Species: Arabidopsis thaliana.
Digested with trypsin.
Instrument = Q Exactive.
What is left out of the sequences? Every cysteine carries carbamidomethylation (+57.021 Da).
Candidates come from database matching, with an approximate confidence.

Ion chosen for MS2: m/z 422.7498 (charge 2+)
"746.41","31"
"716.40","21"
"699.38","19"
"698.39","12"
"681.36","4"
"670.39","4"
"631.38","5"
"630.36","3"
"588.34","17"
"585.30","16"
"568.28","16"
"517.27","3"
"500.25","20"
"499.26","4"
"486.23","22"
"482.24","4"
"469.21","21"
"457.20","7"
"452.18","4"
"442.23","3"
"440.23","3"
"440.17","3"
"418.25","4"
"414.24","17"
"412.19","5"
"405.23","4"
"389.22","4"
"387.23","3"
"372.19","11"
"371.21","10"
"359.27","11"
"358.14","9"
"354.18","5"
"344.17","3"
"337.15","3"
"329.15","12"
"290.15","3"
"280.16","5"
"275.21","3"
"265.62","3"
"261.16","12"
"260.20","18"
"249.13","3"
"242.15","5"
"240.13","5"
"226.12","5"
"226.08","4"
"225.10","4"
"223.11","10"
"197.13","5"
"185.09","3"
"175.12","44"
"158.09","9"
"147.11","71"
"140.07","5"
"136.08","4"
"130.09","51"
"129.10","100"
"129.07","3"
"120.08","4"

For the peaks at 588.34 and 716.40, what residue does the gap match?
It works out to 128.06, which fits glutamine (Q) (residue mass 128.06).

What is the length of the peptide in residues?
The peptide is 7 residues long.

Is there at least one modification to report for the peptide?
None to report.

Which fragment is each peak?
147.11	y1
260.20	y2
359.27	y3
588.34	y5
716.40	y6
371.21	b3
486.23	b4
585.30	b5
698.39	b6
129.10	y1-H2O
130.09	y1-NH3
699.38	y6-NH3
240.13	b2-NH3
354.18	b3-NH3
469.21	b4-NH3
568.28	b5-NH3
681.36	b6-NH3
670.39	a6
414.24	precursor-NH3++
329.15	internal-NDV
358.14	internal-QND
442.23	internal-NDVL

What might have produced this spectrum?
KQNDVLK (0.99)

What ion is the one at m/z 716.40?
m/z 716.40 is y6: the last 6 residues (QNDVLK), charge 1+.

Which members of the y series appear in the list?
y1, y2, y3, y5 and y6.